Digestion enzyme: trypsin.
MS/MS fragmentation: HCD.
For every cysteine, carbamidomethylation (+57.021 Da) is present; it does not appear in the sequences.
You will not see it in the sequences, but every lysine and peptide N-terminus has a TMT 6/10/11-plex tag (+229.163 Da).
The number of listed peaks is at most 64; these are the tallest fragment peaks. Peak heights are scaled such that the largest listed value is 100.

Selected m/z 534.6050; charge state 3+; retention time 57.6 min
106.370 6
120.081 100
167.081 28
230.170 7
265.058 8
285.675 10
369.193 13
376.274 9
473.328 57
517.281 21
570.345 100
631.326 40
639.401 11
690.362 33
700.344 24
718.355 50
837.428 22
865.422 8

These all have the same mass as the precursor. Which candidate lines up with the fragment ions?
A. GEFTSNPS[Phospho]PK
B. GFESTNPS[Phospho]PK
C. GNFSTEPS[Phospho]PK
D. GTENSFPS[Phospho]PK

(D)

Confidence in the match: 0.99
Labelled peaks:
imm F 120.081
whole tag 230.170
int PS[Phospho] 265.058
y4(2+) 369.193
y1 376.274
y2 473.328
b3 517.281
b4 631.326
y4-H3PO4 639.401
a5 690.362
b5-H2O 700.344
b5 718.355
a6 837.428
b6 865.422